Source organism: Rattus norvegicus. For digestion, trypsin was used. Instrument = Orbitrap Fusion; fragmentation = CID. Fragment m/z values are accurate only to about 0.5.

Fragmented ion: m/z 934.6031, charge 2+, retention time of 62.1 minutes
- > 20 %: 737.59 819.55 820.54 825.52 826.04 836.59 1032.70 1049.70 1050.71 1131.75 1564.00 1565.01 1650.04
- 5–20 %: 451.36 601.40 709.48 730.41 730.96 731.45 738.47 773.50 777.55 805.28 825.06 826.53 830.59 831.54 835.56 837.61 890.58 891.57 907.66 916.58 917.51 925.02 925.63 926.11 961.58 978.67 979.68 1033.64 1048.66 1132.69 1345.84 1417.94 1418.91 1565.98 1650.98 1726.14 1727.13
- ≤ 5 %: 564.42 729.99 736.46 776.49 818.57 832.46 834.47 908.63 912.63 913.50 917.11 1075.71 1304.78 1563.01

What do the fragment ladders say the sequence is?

From precursor m/z 934.6031 and charge 2+, the neutral mass comes to 1867.192 Da.

y ladder as read from the C-terminus, with water plus a proton (19.018) as the base:
y1 451.36: +432.34 = K(+304.21)
y2 564.42: +113.06 = L/I
y ion 819.55: +255.13 = possibly R + V
y ion 1032.70: +213.15 = possibly G + R, or N + V
y ion 1131.75: +99.05 = V
Beyond the last y ion, up to the whole peptide (MH+): 736.45 = K(+304.21) with the terminal +304.21

b ladder (N-terminus first), start = proton (1.007):
b1 737.59: +736.58 = K(+304.21) with the terminal +304.21
b2 836.59: +99.00 = V
b3 907.66: +71.07 = A
b4 978.67: +71.01 = A
b5 1049.70: +71.03 = A
b ion 1304.78: +255.08 = possibly R + V
b ion 1417.94: +113.16 = L/I
Last b -> MH+ - H2O (whole peptide): 432.25 = K(+304.21)

The steps fix (itraq8)-K(itraq8)VAAA<255.08>LK(itraq8), where a mass stands for residues that they leave open. I and L are not distinguished.

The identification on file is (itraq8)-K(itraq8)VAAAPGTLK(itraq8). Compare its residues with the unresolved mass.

255.08 Da is PGT, whose residues add up to 255.122.
Total: 1867.202 Da calculated, 1867.192 Da from the precursor.

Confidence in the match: 99%
Peak identities:
mz,ion
451.36,y1
564.42,y2
819.55,y5
1032.70,y8
1131.75,y9
737.59,b1
836.59,b2
907.66,b3
978.67,b4
1049.70,b5
1304.78,b8
1417.94,b9
818.57,b2-H2O
890.58,y6 or b3-NH3
961.58,y7 or b4-NH3
925.63,p-H2O++
738.47,b1 13C
820.54,y5 13C
837.61,b2 13C
908.63,b3 13C
979.68,b4 13C
1033.64,y8 13C
1050.71,b5 13C
1132.69,y9 13C
1418.91,b9 13C